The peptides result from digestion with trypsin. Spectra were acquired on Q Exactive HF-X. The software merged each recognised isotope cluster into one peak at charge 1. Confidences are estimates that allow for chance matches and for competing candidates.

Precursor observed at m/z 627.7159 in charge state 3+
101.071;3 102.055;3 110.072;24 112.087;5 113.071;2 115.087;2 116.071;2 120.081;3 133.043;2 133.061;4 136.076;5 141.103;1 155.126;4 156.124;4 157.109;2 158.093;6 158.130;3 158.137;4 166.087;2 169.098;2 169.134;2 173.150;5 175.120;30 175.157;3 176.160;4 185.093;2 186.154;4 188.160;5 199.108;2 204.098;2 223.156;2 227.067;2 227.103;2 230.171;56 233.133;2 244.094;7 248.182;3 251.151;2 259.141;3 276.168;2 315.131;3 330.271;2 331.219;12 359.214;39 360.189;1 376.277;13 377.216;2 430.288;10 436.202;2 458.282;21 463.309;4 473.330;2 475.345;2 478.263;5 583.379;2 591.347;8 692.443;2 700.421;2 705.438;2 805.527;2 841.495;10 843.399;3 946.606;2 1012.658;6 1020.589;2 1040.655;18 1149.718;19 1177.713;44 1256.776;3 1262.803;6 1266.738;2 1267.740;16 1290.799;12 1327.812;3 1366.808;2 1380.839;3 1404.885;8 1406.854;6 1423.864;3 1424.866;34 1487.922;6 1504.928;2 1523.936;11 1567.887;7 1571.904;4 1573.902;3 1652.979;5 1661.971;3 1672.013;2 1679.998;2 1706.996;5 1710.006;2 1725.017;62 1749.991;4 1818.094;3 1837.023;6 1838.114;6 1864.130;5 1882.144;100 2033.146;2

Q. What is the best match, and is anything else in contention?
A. [TMT6plex]-EVPAGK[TMT6plex]HIITTTR
How sure: very high

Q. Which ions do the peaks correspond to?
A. 230.171 (intact tag); 1177.713 (b7); 359.214 (b1); 175.120 (y1); 110.072 (immonium H); 458.282 (b2); 1149.718 (a7); 1040.655 (b6); 1290.799 (b8); 331.219 (a1); 430.288 (a2); 841.495 (y7); 591.347 (y5); 1012.658 (a6); 1262.803 (a8); 158.093 (y1-NH3); 112.087 (immonium R-NH3); 478.263 (y4); 259.141 (y2-NH3); 102.055 (immonium E); 1423.864 (y11); 276.168 (y2); 377.216 (y3); 1504.928 (b10); 157.109 (y1-H2O); 583.379 (internal PAGK[TMT6plex]); 360.189 (y3-NH3)

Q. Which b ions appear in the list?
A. b1, b2, b6, b7, b8 and b10.

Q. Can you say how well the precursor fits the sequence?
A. Theoretical m/z 627.7156; mass error +0.5 ppm.

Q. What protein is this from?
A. 3'(2'),5'-bisphosphate nucleotidase 1 (BPNT1, O95861), residues 184 to 196.